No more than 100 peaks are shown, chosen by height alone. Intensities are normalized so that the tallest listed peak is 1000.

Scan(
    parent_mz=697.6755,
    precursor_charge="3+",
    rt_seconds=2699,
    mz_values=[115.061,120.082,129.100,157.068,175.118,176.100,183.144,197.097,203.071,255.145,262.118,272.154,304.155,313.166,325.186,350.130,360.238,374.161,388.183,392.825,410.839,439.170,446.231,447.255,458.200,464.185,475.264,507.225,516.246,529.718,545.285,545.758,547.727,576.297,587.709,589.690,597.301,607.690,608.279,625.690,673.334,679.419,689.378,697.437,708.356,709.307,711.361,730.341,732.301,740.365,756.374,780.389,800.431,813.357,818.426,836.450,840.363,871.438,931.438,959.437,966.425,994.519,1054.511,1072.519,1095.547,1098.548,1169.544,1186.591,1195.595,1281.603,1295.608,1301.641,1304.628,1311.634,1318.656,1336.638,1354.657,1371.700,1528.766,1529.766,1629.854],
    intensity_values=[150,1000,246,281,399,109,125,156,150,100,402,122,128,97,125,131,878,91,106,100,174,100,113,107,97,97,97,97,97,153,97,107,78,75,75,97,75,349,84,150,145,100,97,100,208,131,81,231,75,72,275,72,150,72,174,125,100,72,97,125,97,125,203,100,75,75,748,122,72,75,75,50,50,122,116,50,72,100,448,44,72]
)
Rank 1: SDFNVPLNDDREITDKGR
Confidence: confident, 99%
Other candidates: n/a
Calculated monoisotopic mass: 2090.0029 Da
Explained intensity: 34%
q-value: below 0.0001
Protein match: Phosphoglycerate kinase (pgk, Q01655)
Residues: 23-40
Labelled peaks:
120.08: F immonium
360.24: y3
1528.77: y13
175.12: y1
756.37: y13-NH3 2+
818.43: y7
800.43: y7-H2O
350.13: b3
325.19: int(PLN)
1186.59: y10-H2O
1318.66: y11
1072.52: y9-NH3
464.19: b4
545.29: y9 2+
475.26: y4
871.44: y15 2+
1529.77: y13 isotope

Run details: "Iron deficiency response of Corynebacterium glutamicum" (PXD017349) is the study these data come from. Taxonomy: Corynebacterium glutamicum ATCC 13032. Conditions of this sample: strain: ATCC 13032; genotype: wild type; material: cells; medium: glucose minimal medium; time: late exponential phase; treatment: regular iron; dose: 36 µM iron. The enzyme used for digestion was trypsin. Measured on TripleTOF 6600.